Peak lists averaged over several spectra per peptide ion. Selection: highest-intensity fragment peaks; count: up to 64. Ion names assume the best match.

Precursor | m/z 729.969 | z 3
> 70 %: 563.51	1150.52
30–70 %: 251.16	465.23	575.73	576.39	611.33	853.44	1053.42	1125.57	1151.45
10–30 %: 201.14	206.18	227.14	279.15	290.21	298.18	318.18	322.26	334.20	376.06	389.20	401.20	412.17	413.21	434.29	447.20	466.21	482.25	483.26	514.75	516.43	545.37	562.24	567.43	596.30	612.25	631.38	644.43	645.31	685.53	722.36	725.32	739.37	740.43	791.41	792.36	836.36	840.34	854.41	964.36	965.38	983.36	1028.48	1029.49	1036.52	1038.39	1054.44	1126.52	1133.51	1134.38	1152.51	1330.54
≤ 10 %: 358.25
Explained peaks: y2+ = 322.26, y3+ = 482.25, y4+ = 611.33, y5+ = 739.37, y6+ = 853.44, y8+ = 1053.42, y9+ = 1150.52, y9++ = 575.73, b2+ = 279.15, b3+ = 465.23, b4+ = 596.30, b5+ = 725.32, b6+ = 840.34, b8+ = 1038.39, y5-NH3+ = 722.36, y6-NH3+ = 836.36, y7-NH3+ = 965.38, y9-NH3+ = 1133.51, b3-H2O+ = 447.20, a2+ = 251.16, b3+ 13C = 466.21, y4+ 13C = 612.25, y5+ 13C = 740.43, y6+ 13C = 854.41, y8+ 13C = 1054.44, y9-NH3+ 13C = 1134.38, y9+ 13C = 1151.45
Peptide call: MFWMEDPTPAENQEC(cam)FR, high
Elemental formula: C95H134N24O30S3
Matched intensity: 51%
Protein: Starvation-sensing protein RspA (rspA, P38104)

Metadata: Sample source (organism): Escherichia coli. Ion dissociation was performed by HCD. Expect fragment mass errors of up to 0.5 m/z.